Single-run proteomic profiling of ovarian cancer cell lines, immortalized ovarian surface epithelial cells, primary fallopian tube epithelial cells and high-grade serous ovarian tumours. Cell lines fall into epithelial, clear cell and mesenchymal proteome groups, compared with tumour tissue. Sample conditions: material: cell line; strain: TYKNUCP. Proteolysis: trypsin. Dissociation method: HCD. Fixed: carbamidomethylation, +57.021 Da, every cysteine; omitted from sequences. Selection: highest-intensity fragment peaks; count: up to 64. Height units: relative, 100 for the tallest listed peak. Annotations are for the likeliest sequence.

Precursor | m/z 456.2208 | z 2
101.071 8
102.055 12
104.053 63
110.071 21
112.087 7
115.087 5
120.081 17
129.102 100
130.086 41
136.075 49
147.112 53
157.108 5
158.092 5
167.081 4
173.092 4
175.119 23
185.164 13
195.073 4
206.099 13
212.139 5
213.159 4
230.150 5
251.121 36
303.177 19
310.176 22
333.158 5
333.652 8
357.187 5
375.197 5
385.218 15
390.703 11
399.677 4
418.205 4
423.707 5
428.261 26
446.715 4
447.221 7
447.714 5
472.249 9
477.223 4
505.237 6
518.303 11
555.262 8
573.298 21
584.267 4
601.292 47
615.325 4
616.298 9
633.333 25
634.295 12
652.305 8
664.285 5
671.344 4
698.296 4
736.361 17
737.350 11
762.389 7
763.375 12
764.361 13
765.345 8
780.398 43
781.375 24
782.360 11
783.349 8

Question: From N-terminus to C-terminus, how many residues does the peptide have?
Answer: Its length is 7 residues.

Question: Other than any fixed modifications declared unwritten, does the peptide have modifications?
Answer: Nope.

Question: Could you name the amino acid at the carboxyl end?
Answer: That is lysine (K).

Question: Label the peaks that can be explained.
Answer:
y1 +K 147.112
y4 +RNT 518.303
y5 +D 633.333
y6 +F 780.398
y6++ 390.703
b5 664.285
y1-H2O 129.102
y1-NH3 130.086
y2-H2O 230.150
y5-H2O 615.325
y5-NH3 616.298
y6-H2O 762.389
y6-NH3 763.375
a2 251.121
parent-H2O++ 447.221
parent-NH3++ 447.714
M immonium 104.053
R-NH3 immonium 112.087
F immonium 120.081

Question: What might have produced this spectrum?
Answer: MFDRNTK
Confidence: 99%

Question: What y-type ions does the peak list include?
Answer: y1, y4, y5 and y6.